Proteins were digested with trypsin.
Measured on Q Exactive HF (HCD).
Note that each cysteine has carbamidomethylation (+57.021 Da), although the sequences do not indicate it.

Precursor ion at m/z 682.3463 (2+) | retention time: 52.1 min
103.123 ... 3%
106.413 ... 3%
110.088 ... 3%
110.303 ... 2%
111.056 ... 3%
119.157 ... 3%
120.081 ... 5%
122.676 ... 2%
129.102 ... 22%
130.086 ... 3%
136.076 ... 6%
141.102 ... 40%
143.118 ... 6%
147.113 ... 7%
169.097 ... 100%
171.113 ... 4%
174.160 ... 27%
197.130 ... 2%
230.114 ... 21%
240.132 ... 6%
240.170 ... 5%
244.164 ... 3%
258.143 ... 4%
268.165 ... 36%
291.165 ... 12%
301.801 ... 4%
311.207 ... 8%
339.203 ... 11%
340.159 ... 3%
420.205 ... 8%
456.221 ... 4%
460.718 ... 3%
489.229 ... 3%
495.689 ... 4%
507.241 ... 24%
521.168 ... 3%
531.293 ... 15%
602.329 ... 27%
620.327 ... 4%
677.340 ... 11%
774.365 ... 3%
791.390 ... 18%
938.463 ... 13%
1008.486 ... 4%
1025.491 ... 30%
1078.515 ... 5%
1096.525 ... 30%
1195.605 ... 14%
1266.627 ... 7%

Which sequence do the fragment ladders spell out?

The precursor, m/z 682.3463 with charge state 2+, has neutral mass 1362.678 Da.

The y ladder begins at 19.018 (water plus a proton) and is read from the C-terminus:
y1 147.113: +128.095 = K
y3 291.165: +144.052 = possibly G + S
y4 420.205: +129.040 = E
y5 507.241: +87.036 = S
y6 620.327: +113.086 = L/I
y7 677.340: +57.013 = G
y8 791.390: +114.050 = N
y9 938.463: +147.073 = F
y10 1025.491: +87.028 = S
y11 1096.525: +71.034 = A
y12 1195.605: +99.080 = V
y13 1266.627: +71.022 = A
What is left from the last y ion to MH+: 97.06 = P

b ladder from the N-terminus, baseline proton = 1.007:
b2 169.097: +168.090 = possibly A + P
b3 268.165: +99.068 = V
b4 339.203: +71.038 = A

From these steps alone: PAVASFNGLSE[144.052 Da]K. Each L may be isoleucine.

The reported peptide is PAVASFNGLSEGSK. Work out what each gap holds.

Gap 144.052 -> GS (144.053)
The peptide's calculated mass is 1362.678 Da.

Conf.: 0.99
Peak labels:
y1 147.113
y3 291.165
y4 420.205
y5 507.241
y6 620.327
y7 677.340
y8 791.390
y9 938.463
y10 1025.491
y11 1096.525
y12 1195.605
y13 1266.627
b2 169.097
b3 268.165
b4 339.203
y1-18 129.102
y1-17 130.086
y5-18 489.229
y8-17 774.365
y11-18 1078.515
a2 141.102
a3 240.170
a4 311.207
internal AV-28 143.118
internal AV 171.113
internal VAS-18 240.132
internal VAS 258.143
imm. F 120.081